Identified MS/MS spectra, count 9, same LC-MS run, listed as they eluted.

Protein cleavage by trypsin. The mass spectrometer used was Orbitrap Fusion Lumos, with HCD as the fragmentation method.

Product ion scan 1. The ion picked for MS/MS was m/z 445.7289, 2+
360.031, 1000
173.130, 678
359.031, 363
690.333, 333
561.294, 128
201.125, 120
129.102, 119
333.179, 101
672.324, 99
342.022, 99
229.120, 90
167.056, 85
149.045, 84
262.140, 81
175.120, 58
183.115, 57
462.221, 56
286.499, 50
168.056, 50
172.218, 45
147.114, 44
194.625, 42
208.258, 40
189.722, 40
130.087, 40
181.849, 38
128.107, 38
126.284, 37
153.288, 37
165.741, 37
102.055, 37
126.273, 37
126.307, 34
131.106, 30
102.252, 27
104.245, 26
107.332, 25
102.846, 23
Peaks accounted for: 147.114 -> y1, 262.140 -> y2, 333.179 -> y3, 462.221 -> y4, 561.294 -> y5, 690.333 -> y6, 201.125 -> b2, 129.102 -> y1-H2O, 130.087 -> y1-NH3, 672.324 -> y6-H2O, 183.115 -> b2-H2O, 173.130 -> a2, 229.120 -> int VE, 102.055 -> imm. E
Sequence: TVEVEADK (99%)
Elemental formula: C37H63N9O16
Share of listed intensity explained: 46%
Stretches of unproven order: T1-V2

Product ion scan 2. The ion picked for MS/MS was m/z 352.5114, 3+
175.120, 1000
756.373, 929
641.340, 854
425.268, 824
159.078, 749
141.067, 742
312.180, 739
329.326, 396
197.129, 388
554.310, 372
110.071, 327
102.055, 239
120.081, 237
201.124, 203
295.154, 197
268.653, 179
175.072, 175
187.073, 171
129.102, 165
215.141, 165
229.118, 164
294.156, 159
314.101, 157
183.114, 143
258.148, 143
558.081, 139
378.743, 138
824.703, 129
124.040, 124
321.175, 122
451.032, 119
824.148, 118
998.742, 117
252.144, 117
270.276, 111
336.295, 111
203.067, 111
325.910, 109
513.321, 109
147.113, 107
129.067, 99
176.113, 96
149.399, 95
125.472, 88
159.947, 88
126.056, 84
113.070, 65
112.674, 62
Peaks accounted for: 175.120 -> y1, 312.180 -> y2, 425.268 -> y3, 554.310 -> y4, 641.340 -> y5, 321.175 -> y5++, 756.373 -> y6, 187.073 -> b2, 295.154 -> y2-NH3, 268.653 -> y4-H2O++, 159.078 -> a2, 175.072 -> int DS-CO, 201.124 -> int ID-CO, 203.067 -> int DS, 229.118 -> int ID, 102.055 -> imm. E, 110.071 -> imm. H
Sequence: GEIDSEIHR (99%)
Elemental formula: C43H70N14O17
Share of listed intensity explained: 60%
Stretches of unproven order: G1-E2

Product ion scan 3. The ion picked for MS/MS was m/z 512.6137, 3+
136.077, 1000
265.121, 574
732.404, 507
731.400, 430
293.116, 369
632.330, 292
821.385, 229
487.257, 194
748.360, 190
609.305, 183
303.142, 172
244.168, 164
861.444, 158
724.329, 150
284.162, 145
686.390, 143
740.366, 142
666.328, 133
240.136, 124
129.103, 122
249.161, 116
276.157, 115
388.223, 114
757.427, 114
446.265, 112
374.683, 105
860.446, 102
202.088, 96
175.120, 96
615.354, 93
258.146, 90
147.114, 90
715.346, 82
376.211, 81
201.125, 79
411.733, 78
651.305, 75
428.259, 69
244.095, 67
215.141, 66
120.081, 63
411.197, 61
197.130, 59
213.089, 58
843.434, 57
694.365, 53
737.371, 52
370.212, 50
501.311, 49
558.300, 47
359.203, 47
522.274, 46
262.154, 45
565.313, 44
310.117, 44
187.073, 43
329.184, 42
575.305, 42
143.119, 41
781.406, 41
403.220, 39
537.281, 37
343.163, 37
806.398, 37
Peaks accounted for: 147.114 -> y1, 244.168 -> y2, 388.223 -> y4, 501.311 -> y5, 615.354 -> y6, 686.390 -> y7, 757.427 -> y8, 310.117 -> b3, 537.281 -> b5, 666.328 -> b6, 129.103 -> y1-H2O, 370.212 -> y4-H2O
Sequence: DGHKVEIAANIGSPK (90%)
Elemental formula: C66H110N20O22
Share of listed intensity explained: 14%
Stretches of unproven order: D1-H3, K4-V5, G12-S13
Likely interfering peptide: YEVGEGIEK, 2+, precursor 512.26. Ions: 276.157 -> y2, 293.116 -> b2, 446.265 -> y4, 575.305 -> y5, 632.330 -> y6, 731.400 -> y7, 748.360 -> b7, 860.446 -> y8

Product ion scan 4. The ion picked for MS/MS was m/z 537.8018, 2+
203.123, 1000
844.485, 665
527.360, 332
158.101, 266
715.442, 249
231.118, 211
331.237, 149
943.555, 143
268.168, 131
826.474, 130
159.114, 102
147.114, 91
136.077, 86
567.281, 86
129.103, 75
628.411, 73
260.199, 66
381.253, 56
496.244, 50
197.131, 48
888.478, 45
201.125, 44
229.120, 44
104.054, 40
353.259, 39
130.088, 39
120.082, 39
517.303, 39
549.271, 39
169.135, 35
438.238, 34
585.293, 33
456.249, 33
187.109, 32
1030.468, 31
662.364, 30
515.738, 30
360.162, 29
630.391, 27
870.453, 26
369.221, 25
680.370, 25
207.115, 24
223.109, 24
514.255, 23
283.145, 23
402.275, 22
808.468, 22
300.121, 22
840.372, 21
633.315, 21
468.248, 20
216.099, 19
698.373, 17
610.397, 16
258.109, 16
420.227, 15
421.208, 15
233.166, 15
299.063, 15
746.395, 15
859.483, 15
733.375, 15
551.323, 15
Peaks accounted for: 147.114 -> y1, 260.199 -> y2, 331.237 -> y3, 527.360 -> y5, 628.411 -> y6, 715.442 -> y7, 844.485 -> y8, 943.555 -> y9, 231.118 -> b2, 360.162 -> b3, 129.103 -> y1-H2O, 130.088 -> y1-NH3, 610.397 -> y6-H2O, 826.474 -> y8-H2O, 203.123 -> a2, 169.135 -> int PV-CO, 197.131 -> int PV, 201.125 -> int VE-CO, 229.120 -> int VE, 268.168 -> int PVA, 381.253 -> int PVAI, 104.054 -> imm. M
Sequence: MVESTPVAIK (99%)
Elemental formula: C47H83N11O15S
Share of listed intensity explained: 71%
Stretches of unproven order: P6-V7

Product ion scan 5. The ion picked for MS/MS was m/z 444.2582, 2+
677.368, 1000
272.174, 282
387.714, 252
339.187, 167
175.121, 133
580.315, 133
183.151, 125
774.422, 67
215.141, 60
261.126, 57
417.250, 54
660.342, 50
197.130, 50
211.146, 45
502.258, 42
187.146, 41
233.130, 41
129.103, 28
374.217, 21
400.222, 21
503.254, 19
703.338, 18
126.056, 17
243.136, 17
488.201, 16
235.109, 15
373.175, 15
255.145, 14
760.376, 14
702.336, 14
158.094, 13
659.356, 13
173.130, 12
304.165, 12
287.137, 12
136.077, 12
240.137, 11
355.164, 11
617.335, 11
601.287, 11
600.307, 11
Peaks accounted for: 175.121 -> y1, 304.165 -> y2, 417.250 -> y3, 580.315 -> y4, 677.368 -> y5, 339.187 -> y5++, 774.422 -> y6, 387.714 -> y6++, 211.146 -> b2, 158.094 -> y1-NH3, 287.137 -> y2-NH3, 400.222 -> y3-NH3, 659.356 -> y5-H2O, 660.342 -> y5-NH3, 183.151 -> a2, 215.141 -> int LE-CO, 233.130 -> int PY-CO, 243.136 -> int LE, 261.126 -> int PY, 503.254 -> int PYLE, 600.307 -> int PPYLE, 136.077 -> imm. Y
Sequence: LPPYLER (99%)
Elemental formula: C42H66N10O11
Share of listed intensity explained: 78%
Protein match: WD and tetratricopeptide repeats protein 1 (WDTC1, Q8N5D0)
Taxon: Homo sapiens
Stretches of unproven order: none

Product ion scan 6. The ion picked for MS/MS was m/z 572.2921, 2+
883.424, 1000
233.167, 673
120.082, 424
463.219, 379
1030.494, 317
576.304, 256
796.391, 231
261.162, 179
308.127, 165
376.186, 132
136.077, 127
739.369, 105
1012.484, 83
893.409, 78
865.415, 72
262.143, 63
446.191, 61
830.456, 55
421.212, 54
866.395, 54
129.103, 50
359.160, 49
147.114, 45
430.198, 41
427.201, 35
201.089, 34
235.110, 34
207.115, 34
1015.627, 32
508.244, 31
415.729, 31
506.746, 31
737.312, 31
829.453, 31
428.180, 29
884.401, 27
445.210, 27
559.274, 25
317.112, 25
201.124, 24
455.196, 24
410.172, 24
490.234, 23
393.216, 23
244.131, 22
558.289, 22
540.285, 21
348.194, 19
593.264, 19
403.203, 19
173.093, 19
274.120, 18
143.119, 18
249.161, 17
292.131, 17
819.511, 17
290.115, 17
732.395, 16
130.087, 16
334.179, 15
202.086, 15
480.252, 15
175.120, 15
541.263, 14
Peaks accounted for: 147.114 -> y1, 262.143 -> y2, 376.186 -> y3, 463.219 -> y4, 576.304 -> y5, 739.369 -> y6, 796.391 -> y7, 883.424 -> y8, 1030.494 -> y9, 261.162 -> b2, 348.194 -> b3, 129.103 -> y1-H2O, 130.087 -> y1-NH3, 244.131 -> y2-H2O, 359.160 -> y3-NH3, 445.210 -> y4-H2O, 446.191 -> y4-NH3, 558.289 -> y5-H2O, 559.274 -> y5-NH3, 866.395 -> y8-NH3, 1012.484 -> y9-H2O, 506.746 -> y9-H2O++, 865.415 -> b8-NH3, 233.167 -> a2, 201.124 -> int LS, 202.086 -> int SN, 207.115 -> int FS-CO, 235.110 -> int FS, 274.120 -> int FSG-H2O, 290.115 -> int SGY-H2O, 292.131 -> int FSG, 308.127 -> int SGY, 317.112 -> int SND, 334.179 -> int GYL, 421.212 -> int SGYL, 430.198 -> int LSND, 455.196 -> int FSGY, 120.082 -> imm. F, 136.077 -> imm. Y
Sequence: IFSGYLSNDK (99%)
Elemental formula: C52H78N12O17
Share of listed intensity explained: 88%
Stretches of unproven order: none

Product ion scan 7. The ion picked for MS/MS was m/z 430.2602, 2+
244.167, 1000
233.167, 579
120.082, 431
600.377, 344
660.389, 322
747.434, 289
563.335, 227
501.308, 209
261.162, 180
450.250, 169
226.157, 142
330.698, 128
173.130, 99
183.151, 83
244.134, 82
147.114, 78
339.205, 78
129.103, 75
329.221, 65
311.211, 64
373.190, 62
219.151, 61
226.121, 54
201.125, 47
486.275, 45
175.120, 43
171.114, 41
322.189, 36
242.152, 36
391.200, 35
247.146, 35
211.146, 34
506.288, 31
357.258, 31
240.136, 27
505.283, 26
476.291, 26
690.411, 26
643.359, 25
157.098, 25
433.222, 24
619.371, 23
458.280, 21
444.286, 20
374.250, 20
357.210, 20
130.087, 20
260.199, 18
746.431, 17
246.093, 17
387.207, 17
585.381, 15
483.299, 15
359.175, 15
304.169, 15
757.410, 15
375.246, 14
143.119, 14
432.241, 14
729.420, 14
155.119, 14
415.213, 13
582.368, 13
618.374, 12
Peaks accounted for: 147.114 -> y1, 260.199 -> y2, 505.283 -> y4, 618.374 -> y5, 746.431 -> y7, 171.114 -> b2, 242.152 -> b3, 486.275 -> b5, 129.103 -> y1-H2O, 130.087 -> y1-NH3, 143.119 -> a2, 458.280 -> a5
Sequence: LGALMNLK (90%)
Elemental formula: C38H70N10O10S
Share of listed intensity explained: 7%
Stretches of unproven order: none

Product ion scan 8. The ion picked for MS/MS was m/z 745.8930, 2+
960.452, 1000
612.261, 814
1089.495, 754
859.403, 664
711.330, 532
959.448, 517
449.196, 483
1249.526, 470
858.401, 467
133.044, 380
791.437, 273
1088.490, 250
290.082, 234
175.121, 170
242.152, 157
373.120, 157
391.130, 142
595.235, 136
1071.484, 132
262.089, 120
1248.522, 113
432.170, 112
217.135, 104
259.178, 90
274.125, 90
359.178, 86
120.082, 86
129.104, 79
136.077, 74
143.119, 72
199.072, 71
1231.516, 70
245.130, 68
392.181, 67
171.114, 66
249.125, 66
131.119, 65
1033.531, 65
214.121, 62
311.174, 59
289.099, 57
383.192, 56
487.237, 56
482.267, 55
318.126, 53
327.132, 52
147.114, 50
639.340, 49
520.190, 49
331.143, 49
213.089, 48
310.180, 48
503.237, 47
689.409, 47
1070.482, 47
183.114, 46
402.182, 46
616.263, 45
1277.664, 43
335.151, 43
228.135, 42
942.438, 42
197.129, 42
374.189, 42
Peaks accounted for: 147.114 -> y1, 310.180 -> y2, 791.437 -> y7, 1033.531 -> y9, 1277.664 -> y11, 639.340 -> y11++, 214.121 -> b2, 311.174 -> b3, 129.104 -> y1-H2O, 120.082 -> imm. F, 136.077 -> imm. Y
Sequence: VNPFNQPGVEVYK (90%)
Elemental formula: C69H103N17O20
Share of listed intensity explained: 8%
Stretches of unproven order: V1-N2, N5-Q6, P7-V11

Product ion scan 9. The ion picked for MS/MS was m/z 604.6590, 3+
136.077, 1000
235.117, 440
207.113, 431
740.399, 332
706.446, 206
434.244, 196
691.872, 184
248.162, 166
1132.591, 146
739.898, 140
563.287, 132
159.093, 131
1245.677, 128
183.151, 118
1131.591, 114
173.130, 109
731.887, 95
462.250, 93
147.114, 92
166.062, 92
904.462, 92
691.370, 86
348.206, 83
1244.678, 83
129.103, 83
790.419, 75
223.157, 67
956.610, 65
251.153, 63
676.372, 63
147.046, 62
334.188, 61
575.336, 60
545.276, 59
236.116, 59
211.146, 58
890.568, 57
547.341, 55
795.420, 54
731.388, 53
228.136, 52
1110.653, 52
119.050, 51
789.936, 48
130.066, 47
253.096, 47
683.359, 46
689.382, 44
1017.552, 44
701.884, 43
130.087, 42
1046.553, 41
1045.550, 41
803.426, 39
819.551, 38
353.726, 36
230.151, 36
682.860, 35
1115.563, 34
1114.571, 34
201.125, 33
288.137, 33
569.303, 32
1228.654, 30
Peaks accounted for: 147.114 -> y1, 248.162 -> y2, 434.244 -> y3, 563.287 -> y4, 676.372 -> y5, 790.419 -> y6, 904.462 -> y7, 1017.552 -> y8, 1131.591 -> y9, 1244.678 -> y10, 691.370 -> y11++, 739.898 -> y12++, 795.420 -> b7, 129.103 -> y1-H2O, 130.087 -> y1-NH3, 230.151 -> y2-H2O, 545.276 -> y4-H2O, 1114.571 -> y9-NH3, 682.860 -> y11-NH3++, 731.388 -> y12-NH3++, 207.113 -> a2, 223.157 -> int HI-CO, 228.136 -> int IN, 251.153 -> int HI, 288.137 -> int WT, 334.188 -> int VPH, 348.206 -> int PHI, 462.250 -> int PHIN, 575.336 -> int PHINI, 689.382 -> int PHININ, 136.077 -> imm. Y, 159.093 -> imm. W, 683.359 -> y11-NH3++ isotope, 1132.591 -> y9 isotope, 1245.677 -> y10 isotope
Sequence: YAVPHININNLEWTK (99%)
Elemental formula: C84H126N22O23
Share of listed intensity explained: 62%
Stretches of unproven order: Y1-V3